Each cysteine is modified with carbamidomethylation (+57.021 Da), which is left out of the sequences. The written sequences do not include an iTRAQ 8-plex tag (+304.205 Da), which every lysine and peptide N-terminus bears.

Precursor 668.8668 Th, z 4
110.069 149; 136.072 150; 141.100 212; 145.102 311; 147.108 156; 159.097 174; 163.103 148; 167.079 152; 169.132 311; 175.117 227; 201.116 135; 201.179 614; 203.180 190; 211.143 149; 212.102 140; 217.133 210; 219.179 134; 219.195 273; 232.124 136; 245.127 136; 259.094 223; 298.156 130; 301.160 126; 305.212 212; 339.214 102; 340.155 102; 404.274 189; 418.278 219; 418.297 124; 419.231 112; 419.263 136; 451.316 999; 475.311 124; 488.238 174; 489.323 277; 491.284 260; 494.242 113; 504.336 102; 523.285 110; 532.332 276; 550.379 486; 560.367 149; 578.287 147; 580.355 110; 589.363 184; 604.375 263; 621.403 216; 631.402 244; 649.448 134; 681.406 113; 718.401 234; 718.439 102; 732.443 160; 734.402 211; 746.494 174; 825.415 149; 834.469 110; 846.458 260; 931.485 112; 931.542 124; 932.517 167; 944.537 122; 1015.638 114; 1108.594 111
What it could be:
- WIQQTFMGLVDSSEPVVK, probability 90%
Modified residues: only the fixed ones | Formula: C108[13C]14H194N28[15N]2O34S | Error: -4.6 ppm | Organism: Arachis hypogaea
Peak identities: 451.316 -> y1+, 550.379 -> y2+, 649.448 -> y3+, 746.494 -> y4+, 491.284 -> b1+, 604.375 -> b2+, 732.443 -> b3+, 1108.594 -> b6+

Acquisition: Sample: Arachis hypogaea. Recorded for this sample: run type: fraction series; material: shell; extract: high-pH reversed-phase peptide fraction; itraq channels: mixed treatment conditions. The sample was digested using trypsin. MS/MS acquired on TripleTOF 5600.